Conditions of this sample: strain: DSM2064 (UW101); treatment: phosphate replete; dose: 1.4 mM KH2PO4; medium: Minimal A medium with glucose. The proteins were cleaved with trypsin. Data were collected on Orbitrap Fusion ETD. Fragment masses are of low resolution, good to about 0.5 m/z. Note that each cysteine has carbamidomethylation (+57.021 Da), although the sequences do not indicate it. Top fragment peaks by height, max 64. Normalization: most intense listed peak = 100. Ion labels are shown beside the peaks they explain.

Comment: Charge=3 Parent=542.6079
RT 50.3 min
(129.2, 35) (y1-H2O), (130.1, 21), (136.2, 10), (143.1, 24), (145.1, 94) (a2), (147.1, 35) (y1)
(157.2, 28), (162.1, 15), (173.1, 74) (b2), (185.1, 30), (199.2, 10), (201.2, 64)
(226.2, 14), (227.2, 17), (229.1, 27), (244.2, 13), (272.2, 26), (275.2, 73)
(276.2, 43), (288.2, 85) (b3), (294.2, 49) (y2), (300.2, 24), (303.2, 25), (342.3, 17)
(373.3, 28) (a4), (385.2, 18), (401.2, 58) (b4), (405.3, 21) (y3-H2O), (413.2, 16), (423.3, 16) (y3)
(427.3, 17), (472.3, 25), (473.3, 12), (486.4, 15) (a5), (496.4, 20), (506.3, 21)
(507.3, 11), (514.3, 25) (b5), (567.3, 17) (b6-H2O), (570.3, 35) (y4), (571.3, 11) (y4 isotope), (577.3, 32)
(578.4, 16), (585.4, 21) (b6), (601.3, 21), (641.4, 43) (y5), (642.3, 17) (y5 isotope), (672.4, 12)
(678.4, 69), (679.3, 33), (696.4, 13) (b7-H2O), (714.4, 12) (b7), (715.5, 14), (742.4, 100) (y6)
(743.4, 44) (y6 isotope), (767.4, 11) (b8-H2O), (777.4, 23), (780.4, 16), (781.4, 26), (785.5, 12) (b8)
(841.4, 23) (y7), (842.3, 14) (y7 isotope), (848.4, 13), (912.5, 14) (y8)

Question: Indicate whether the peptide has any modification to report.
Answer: Yes. Modification list: oxidation on M12.

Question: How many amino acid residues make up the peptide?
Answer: Its length is 15 residues.

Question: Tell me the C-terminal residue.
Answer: Lysine (K).

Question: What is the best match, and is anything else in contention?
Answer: TADLIAEAVTAM(+15.99)EFK
Estimated probability: 0.99

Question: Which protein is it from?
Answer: Dihydrolipoyl dehydrogenase (SAMN02927916_1780, A0ABY0LPA3, Flavobacterium anhuiense), residues 418 to 432 (not unique: other genes encoding it, 2).